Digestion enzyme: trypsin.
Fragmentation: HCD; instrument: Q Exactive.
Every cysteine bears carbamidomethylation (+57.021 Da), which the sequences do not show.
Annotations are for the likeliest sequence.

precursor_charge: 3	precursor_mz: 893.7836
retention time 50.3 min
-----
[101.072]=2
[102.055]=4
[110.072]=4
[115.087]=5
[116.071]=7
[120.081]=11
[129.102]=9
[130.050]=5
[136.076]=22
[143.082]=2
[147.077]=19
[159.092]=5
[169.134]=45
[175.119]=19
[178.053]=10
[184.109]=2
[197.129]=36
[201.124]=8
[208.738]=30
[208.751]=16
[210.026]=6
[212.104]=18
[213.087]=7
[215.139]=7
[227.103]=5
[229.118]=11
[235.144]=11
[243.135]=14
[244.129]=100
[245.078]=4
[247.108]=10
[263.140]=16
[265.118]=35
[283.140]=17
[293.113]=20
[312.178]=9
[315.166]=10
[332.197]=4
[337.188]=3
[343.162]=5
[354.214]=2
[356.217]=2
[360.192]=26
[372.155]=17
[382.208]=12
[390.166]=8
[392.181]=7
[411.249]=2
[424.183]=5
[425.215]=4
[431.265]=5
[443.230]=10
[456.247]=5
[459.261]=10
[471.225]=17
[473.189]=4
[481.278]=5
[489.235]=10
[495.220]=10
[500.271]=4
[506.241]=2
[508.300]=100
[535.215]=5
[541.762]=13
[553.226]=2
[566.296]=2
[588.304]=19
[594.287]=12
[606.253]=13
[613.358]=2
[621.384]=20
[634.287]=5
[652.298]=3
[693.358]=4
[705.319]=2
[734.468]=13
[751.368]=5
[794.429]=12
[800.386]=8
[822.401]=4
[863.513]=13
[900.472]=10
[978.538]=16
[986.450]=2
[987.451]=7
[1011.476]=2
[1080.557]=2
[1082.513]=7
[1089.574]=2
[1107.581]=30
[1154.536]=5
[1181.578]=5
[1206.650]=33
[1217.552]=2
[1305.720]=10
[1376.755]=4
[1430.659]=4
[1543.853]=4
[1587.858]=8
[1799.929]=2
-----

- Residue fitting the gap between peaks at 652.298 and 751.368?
  Peak-to-peak difference 99.070; matches valine (V), residue mass 99.068.

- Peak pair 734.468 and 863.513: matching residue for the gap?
  The step is 129.045; glutamate (E) has residue mass 129.043 and matches it.

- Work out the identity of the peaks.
  y1 +R 175.119
y2 +H 312.178
y3 +V 411.249
y4 +P 508.300
y5 +I 621.384
y6 +I 734.468
y7 +E 863.513
y8 +D 978.538
y9 +E 1107.581
y10 +V 1206.650
y11 +V 1305.720
y12 +A 1376.755
y14 +PN 1587.858
y14^2+ 794.429
y16 +PD 1799.929
y16^2+ 900.472
b2 +EY 293.113
b3 +P 390.166
b4 +V 489.235
b5 +Y 652.298
b6 +V 751.368
y9-18 1089.574
b3-18 372.155
b4-18 471.225
b5-18 634.287
a1 102.055
a2 265.118
PNA internal 283.140
EII internal 356.217
YPV internal 360.192
PNAV internal 382.208
YVE internal 392.181
PDPN internal 424.183
PVYV internal 459.261
VEDE internal 473.189
PNAVV internal 481.278
PDPNA internal 495.220
PVYVE internal 588.304
PDPNAV internal 594.287
immonium H 110.072
immonium Y 136.076

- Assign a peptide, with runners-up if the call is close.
  1. EYPVYVEPDPNAVVEDEIIPVHR (99%)

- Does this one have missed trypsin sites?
  Count: 0.

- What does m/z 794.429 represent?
  You are looking at y14^2+ at m/z 794.429, which corresponds to the last 14 residues (PNAVVEDEIIPVHR), charge 2+.

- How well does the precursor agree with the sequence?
  Calculated m/z: 893.7815; error: +2.3 ppm.

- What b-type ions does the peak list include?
  b2, b3, b4, b5 and b6.